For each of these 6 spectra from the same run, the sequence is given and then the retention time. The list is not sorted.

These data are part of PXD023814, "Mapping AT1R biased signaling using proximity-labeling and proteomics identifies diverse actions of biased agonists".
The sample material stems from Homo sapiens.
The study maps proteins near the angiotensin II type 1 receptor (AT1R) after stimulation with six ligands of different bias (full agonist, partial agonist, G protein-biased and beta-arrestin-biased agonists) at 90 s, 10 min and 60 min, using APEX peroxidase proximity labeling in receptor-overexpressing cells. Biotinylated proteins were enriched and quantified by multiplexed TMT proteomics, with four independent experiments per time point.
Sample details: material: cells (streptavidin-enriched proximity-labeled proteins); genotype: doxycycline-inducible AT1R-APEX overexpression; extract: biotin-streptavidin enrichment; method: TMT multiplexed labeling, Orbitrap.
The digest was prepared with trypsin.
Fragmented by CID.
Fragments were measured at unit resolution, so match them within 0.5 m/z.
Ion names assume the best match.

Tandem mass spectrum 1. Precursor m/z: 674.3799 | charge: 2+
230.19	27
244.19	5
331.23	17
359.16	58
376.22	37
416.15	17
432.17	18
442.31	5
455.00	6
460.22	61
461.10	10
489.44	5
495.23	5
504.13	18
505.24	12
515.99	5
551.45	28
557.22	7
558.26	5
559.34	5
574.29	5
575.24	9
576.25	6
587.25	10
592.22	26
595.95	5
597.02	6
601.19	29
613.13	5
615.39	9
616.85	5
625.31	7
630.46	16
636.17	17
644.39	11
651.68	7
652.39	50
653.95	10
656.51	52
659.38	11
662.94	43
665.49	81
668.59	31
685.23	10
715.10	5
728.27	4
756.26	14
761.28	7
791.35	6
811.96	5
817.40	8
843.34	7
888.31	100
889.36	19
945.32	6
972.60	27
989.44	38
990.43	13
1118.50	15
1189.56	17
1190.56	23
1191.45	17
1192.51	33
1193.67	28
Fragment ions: 888.31 y6; 665.49 p-H2O 2+; 460.22 b2; 359.16 b1; 989.44 y7; 376.22 y1; 592.22 y3; 889.36 y6 13C; 432.17 a2; 331.23 a1; 756.26 b5; 990.43 y7 13C; 505.24 y2; 685.23 b4; 461.10 b2 13C; 575.24 y3-NH3; 557.22 b3; 843.34 b6; 791.35 y5; 574.29 y3-H2O; 495.23 y7 2+; 442.31 b2-H2O; 728.27 a5
Putative peptide: [TMT6plex]-ETPQASEK[TMT6plex], probability 0.99
Eluted at 9.5 min

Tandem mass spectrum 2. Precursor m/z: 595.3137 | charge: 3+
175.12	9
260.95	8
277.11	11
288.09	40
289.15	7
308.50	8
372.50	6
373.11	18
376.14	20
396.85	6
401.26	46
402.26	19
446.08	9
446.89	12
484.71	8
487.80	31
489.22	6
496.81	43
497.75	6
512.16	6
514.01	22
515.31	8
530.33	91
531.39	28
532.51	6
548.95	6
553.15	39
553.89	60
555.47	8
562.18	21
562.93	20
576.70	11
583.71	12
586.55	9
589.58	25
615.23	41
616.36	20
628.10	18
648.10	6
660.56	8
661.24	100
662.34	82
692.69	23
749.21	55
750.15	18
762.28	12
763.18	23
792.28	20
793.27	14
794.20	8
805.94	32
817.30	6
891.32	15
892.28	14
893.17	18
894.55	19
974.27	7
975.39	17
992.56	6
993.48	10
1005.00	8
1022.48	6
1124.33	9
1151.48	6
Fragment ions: 661.24 y5; 530.33 y4; 749.21 y12 2+ or b11 2+; 401.26 y3; 496.81 b7 2+; 615.23 b4; 288.09 y2; 553.15 b8-H2O 2+; 487.80 b7-H2O 2+; 531.39 y4 13C; 589.58 p-H2O 3+; 692.69 y11 2+ or b10 2+; 562.18 b8 2+; 792.28 y6; 616.36 b4 13C; 628.10 b9 2+; 373.11 a2; 893.17 y7; 891.32 b6; 762.28 b5; 446.08 b6 2+; 175.12 y1; 992.56 b7; 396.85 y6 2+; 1022.48 y8; 1151.48 y9-H2O
Putative peptide: [TMT6plex]-GNITFETMMEILR, probability 0.99
Eluted at 94.1 min

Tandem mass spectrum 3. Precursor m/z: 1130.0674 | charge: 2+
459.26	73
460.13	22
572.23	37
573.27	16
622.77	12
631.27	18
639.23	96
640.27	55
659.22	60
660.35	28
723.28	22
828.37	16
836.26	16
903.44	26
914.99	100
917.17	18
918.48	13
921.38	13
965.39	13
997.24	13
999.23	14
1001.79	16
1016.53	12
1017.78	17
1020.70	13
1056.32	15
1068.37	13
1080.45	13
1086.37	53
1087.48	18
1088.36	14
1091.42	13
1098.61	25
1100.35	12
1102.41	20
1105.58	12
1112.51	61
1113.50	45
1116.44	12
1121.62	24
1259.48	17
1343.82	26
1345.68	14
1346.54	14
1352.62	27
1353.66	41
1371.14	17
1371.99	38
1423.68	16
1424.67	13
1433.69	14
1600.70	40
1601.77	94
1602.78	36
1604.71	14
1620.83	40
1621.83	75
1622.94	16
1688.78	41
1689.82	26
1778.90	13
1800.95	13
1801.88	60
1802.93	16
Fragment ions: 639.23 y5; 459.26 b2; 659.22 b4; 1600.70 y15; 1620.83 b14; 572.23 b3; 660.35 b4 13C; 460.13 b2 13C; 917.17 y7; 631.27 a4; 573.27 b3 13C; 1346.54 y12 13C; 1345.68 y12; 1800.95 y17; 1016.53 y8
Putative peptide: [TMT6plex]-NDLSPASSGNAVYDFFIGR, probability 0.99
Eluted at 74.0 min

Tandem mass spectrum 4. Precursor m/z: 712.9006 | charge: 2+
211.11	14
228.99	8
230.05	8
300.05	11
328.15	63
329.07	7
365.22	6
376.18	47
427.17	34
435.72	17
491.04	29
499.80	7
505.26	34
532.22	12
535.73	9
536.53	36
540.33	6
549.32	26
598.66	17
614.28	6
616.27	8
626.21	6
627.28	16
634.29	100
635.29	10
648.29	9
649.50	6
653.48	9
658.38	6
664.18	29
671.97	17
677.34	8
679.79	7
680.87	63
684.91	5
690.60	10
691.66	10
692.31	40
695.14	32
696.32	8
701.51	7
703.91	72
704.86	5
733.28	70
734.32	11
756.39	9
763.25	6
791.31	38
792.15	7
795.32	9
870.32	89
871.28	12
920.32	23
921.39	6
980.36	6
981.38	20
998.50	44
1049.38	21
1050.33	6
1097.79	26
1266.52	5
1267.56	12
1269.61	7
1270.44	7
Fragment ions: 634.29 y3; 870.32 y5; 703.91 p-H2O 2+; 733.28 y4; 328.15 b3; 376.18 y1; 998.50 y6; 692.31 b6; 791.31 b7; 505.26 y2; 427.17 b4; 549.32 y7 2+; 920.32 b8; 1049.38 b9; 981.38 y6-NH3; 435.72 y5 2+; 211.11 b2-H2O; 871.28 y5 13C; 300.05 a3; 734.32 y4 13C; 635.29 y3 13C; 648.29 y9 2+; 228.99 b2; 616.27 y3-H2O; 792.15 b7 13C; 499.80 y6 2+; 540.33 y7-H2O 2+; 921.39 b8 13C; 980.36 y6-H2O; 1050.33 b9 13C
Putative peptide: [Acetyl]-SVVVQHVEEK[TMT6plex], probability 0.99
Eluted at 29.9 min

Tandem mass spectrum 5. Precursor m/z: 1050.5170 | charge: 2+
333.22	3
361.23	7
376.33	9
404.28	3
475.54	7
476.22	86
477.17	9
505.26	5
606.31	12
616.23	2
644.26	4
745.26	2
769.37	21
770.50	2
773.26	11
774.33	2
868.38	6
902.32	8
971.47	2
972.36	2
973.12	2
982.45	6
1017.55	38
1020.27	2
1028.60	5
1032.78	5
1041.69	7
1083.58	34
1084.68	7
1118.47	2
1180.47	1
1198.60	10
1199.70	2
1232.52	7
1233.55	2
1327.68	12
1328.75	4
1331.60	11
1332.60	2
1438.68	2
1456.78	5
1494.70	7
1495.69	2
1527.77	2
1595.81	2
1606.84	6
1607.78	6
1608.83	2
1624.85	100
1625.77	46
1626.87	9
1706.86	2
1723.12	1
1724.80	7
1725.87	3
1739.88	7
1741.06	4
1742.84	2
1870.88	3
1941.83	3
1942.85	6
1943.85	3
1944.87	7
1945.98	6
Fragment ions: 1624.85 y12; 476.22 b2; 1625.77 y12 13C; 1017.55 b7; 1083.58 y7; 769.37 y4; 606.31 y3; 1327.68 y9; 773.26 b5; 1331.60 b10; 1198.60 y8; 477.17 b2 13C; 376.33 y1; 902.32 b6; 361.23 b1; 1084.68 y7 13C; 1724.80 b13; 1739.88 y13; 1041.69 p-H2O 2+; 1232.52 b9; 1494.70 b11; 868.38 y5; 1606.84 y12-H2O; 982.45 y6; 1456.78 y10; 505.26 y2; 1328.75 y9 13C; 644.26 b4; 1741.06 y13 13C; 1725.87 b13 13C; 333.22 a1; 1199.70 y8 13C; 770.50 y4 13C; 1595.81 b12; 1495.69 b11 13C; 1332.60 b10 13C; 745.26 a5; 1118.47 b8; 774.33 b5 13C; 1527.77 y11; 1233.55 b9 13C; 1438.68 y10-H2O
Putative peptide: [TMT6plex]-MDPAEEDTNVYTEK[TMT6plex], probability 0.99
Eluted at 32.4 min

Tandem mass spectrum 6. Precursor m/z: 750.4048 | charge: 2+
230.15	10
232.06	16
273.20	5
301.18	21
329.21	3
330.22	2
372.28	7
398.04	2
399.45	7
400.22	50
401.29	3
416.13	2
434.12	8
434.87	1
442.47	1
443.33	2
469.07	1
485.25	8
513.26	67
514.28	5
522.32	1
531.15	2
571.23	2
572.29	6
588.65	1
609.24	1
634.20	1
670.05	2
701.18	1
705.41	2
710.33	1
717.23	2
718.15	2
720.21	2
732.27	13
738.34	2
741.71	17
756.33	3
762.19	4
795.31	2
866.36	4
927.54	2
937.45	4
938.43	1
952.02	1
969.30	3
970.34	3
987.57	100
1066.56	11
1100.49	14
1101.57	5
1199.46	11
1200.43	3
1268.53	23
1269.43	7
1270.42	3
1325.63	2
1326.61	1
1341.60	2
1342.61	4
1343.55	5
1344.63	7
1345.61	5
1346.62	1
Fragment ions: 987.57 y10; 513.26 b3; 400.22 b2; 1268.53 b11; 301.18 b1; 232.06 y2; 1100.49 y11; 1199.46 y12; 1066.56 b9; 485.25 a3; 434.12 y4; 372.28 a2; 1269.43 b11 13C; 514.28 b3 13C; 273.20 a1; 1101.57 y11 13C; 762.19 y8; 866.36 b7; 937.45 b8; 1200.43 y12 13C; 969.30 y10-H2O; 329.21 y3-H2O; 401.29 b2 13C; 416.13 y4-H2O; 738.34 b5; 795.31 b6; 1325.63 b12; 1326.61 b12 13C; 938.43 b8 13C
Putative peptide: [TMT6plex]-AVIPQGAAESDGR, probability 0.99
Eluted at 16.9 min